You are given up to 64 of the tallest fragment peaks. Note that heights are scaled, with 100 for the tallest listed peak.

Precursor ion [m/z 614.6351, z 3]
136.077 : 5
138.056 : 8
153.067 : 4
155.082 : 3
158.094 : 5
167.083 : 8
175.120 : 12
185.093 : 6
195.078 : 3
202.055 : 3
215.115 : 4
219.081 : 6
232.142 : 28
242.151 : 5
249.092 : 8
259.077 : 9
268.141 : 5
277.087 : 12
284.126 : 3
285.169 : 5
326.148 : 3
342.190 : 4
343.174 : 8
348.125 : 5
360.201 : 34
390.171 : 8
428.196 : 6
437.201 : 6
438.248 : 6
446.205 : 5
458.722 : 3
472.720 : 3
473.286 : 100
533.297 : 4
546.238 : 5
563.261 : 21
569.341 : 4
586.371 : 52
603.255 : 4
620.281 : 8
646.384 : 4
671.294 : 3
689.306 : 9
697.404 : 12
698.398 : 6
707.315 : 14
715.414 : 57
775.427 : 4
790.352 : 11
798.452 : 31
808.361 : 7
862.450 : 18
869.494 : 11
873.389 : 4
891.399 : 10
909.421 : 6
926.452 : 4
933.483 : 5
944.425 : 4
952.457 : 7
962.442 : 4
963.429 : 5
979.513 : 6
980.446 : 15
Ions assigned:
y1 +R	175.120
y2 +G	232.142
y3 +Q	360.201
y4 +L	473.286
y5 +I	586.371
y6 +E	715.414
y7 +M(+15.99)	862.450
y8 +A	933.483
b2 +QR	285.169
b4 +YD	563.261
b5 +G	620.281
b6 +S	707.315
b7 +T	808.361
b9 +TA	980.446
y1-NH3	158.094
y2-NH3	215.115
y3-H2O	342.190
y3-NH3	343.174
y5-NH3	569.341
y6-H2O	697.404
y7-CH4SO	798.452
y8-CH4SO	869.494
b2-NH3	268.141
b4-NH3	546.238
b5-NH3	603.255
b6-H2O	689.306
b7-H2O	790.352
b8-H2O	891.399
b8-H2O^2	446.205
b9-H2O	962.442
b9-NH3	963.429
a9	952.457
internal AM(+15.99)	219.081
internal LQ	242.151
internal M(+15.99)E-CO	249.092
internal M(+15.99)E-H2O	259.077
internal M(+15.99)E	277.087
internal AM(+15.99)E	348.125
internal M(+15.99)EI	390.171
imm(Y)	136.077
Leading candidate: QRYDGSTTAM(+15.99)EILQGR
Probability correct: 99%
Molecular formula: C75H124N24O28S
Organism: Homo sapiens

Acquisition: Source organism: Homo sapiens. Digested with trypsin. Acquired with HCD fragmentation.